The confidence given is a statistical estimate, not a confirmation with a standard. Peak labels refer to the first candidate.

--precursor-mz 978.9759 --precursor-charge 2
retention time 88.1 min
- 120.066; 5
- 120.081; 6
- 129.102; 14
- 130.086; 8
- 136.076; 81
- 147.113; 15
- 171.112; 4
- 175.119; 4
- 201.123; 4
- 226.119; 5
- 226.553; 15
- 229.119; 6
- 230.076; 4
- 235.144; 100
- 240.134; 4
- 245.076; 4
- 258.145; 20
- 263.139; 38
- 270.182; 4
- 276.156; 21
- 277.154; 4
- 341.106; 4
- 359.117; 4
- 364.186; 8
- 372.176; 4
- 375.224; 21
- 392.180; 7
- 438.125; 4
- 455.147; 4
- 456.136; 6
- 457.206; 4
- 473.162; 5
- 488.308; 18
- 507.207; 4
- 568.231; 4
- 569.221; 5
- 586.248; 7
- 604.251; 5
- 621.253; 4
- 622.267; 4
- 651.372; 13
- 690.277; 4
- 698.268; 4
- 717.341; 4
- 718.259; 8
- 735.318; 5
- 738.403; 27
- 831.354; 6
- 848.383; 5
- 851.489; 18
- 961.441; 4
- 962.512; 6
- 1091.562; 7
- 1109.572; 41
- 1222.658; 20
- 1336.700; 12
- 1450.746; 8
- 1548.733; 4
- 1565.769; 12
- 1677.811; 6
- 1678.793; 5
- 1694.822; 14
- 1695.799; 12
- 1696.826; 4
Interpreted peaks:
m/z 147.113: y1 +K
m/z 276.156: y2 +E
m/z 375.224: y3 +V
m/z 488.308: y4 +L
m/z 651.372: y5 +Y
m/z 738.403: y6 +S
m/z 851.489: y7 +L
m/z 1109.572: y9 +EE
m/z 1222.658: y10 +L
m/z 1336.700: y11 +N
m/z 1450.746: y12 +N
m/z 1565.769: y13 +D
m/z 1694.822: y14 +E
m/z 263.139: b2 +YV
m/z 392.180: b3 +E
m/z 507.207: b4 +D
m/z 621.253: b5 +N
m/z 848.383: b7 +NL
m/z 129.102: y1-H2O
m/z 130.086: y1-NH3
m/z 258.145: y2-H2O
m/z 962.512: y8-H2O
m/z 1091.562: y9-H2O
m/z 1548.733: y13-NH3
m/z 831.354: b7-NH3
m/z 235.144: a2
m/z 364.186: a3
m/z 201.123: internal LS
m/z 229.119: internal VE
m/z 230.076: internal DN
m/z 245.076: internal ED
m/z 277.154: internal YL
m/z 359.117: internal EDN
m/z 372.176: internal LEE
m/z 457.206: internal DNNL
m/z 473.162: internal EDNN
m/z 136.076: immonium Y
Assignment: YVEDNNLEELSYLVEK 0.99
Modifications: none | Monoisotopic mass: 1955.9364 Da | Backbone bonds with an ion: 13 of 15 | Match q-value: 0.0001

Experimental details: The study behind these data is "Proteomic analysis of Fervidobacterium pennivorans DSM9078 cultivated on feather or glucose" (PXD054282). The sample analysed here came from Fervidobacterium pennivorans DSM 9078. Sample details: strain: DSM 9078; genome: CP003260. Proteins were proteolysed with trypsin. Instrument | Orbitrap Exploris 480.